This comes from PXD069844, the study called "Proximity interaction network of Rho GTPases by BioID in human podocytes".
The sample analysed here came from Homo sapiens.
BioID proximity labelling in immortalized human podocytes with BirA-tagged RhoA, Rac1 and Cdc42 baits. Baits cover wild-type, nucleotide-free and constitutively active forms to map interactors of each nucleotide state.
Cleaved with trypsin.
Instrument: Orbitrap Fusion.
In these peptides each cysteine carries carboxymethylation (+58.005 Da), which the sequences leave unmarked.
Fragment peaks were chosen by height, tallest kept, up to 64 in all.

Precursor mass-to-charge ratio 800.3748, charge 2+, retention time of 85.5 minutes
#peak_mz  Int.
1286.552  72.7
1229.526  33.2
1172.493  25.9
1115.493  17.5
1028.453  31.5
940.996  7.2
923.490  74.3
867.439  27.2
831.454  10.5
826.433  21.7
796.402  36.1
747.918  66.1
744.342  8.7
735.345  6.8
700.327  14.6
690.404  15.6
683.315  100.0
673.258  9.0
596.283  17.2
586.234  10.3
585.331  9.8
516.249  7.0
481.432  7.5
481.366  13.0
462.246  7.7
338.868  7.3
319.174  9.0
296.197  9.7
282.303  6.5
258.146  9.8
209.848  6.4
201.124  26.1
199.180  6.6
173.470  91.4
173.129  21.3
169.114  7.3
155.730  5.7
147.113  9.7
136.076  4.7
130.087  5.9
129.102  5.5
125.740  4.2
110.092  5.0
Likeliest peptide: ISIGGGSCAISGGYGSR, probability 0.99
Modifications: only the fixed ones | Elemental formula: C65H106N20O25S | Share of listed intensity explained: 51% | Backbone bonds with an ion: 11 of 16 | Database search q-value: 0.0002 | Observed mass: 1598.735 Da
Matched peaks: 319.17 [y3 +GSR]; 596.28 [y6 +GGY]; 683.32 [y7 +S]; 796.40 [y8 +I]; 867.44 [y9 +A]; 1028.45 [y10 +C]; 1115.49 [y11 +S]; 1172.49 [y12 +G]; 1229.53 [y13 +G]; 1286.55 [y14 +G]; 700.33 [y15++ +I]; 201.12 [b2 +IS]; 296.20 [b3-H2O]; 173.13 [a2]; 258.15 [internal SIG]; 136.08 [imm. Y]